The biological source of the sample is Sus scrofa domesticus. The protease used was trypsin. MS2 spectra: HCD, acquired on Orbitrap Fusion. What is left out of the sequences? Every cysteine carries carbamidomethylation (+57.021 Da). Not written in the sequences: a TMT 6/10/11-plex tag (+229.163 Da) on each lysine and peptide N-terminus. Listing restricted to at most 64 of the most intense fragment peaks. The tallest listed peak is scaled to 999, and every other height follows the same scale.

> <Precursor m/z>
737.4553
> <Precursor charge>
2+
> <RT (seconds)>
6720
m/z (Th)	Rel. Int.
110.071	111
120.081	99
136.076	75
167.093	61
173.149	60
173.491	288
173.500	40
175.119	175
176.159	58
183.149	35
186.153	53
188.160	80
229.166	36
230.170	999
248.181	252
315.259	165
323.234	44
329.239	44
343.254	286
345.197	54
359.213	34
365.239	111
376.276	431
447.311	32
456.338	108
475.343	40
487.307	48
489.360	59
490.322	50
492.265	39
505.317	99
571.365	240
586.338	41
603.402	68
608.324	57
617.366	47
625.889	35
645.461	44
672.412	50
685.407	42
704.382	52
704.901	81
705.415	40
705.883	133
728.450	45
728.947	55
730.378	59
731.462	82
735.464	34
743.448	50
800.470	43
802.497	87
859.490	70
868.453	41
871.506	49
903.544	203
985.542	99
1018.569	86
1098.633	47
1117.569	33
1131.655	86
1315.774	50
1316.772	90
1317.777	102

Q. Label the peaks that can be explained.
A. {"376.276": "y1 +K", "489.360": "y2 +L", "603.402": "y3 +N", "731.462": "y5 +GA", "802.497": "y6 +A", "903.544": "y7 +T", "1018.569": "y8 +D", "1131.655": "y9 +L", "343.254": "b1 +L", "456.338": "b2 +L", "571.365": "b3 +D", "672.412": "b4 +T", "743.448": "b5 +A", "800.470": "b6 +G", "871.506": "b7 +A", "985.542": "b8 +N", "1098.633": "b9 +L", "315.259": "a1", "728.450": "prec-H2O 2+", "728.947": "prec-NH3 2+", "230.170": "whole tag"}

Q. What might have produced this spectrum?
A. LLDTAGANLK (99%)

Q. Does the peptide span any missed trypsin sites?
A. It has none.

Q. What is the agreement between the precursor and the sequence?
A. The error is -0.5 ppm, given a calculated m/z of 737.4557.